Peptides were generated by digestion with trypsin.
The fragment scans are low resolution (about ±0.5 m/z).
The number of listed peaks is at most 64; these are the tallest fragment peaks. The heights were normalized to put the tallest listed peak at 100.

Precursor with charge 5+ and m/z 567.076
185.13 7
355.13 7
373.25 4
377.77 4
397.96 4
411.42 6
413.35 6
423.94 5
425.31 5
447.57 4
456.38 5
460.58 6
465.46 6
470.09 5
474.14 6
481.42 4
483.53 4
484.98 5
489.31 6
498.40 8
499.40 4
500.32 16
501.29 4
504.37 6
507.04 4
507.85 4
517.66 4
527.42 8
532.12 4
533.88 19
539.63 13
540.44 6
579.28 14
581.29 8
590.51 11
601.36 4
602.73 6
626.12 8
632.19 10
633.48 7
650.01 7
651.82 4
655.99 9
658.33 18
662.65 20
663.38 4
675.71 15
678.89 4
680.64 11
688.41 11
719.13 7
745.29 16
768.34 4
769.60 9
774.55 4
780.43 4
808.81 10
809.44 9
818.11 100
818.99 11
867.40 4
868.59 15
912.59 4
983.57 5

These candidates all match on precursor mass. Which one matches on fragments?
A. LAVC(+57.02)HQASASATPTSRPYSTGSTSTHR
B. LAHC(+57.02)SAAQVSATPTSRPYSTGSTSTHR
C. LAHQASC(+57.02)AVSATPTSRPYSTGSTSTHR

The peptide is LAVC(+57.02)HQASASATPTSRPYSTGSTSTHR (A). Matched ions (b and y): 24 for A, 19 for B and 20 for C.

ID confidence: high
Fragment ions:
185.13	b2
413.35	y3
500.32	y4
501.29	y4 isotope
579.28	y16^3 or b17^3
581.29	b5
601.36	y5
632.19	y18^3
655.99	y19^3
675.71	y12^2
688.41	y6
745.29	y7
769.60	y14^2
780.43	b7
818.11	y15^2
867.40	b8
868.59	y16^2 or b17^2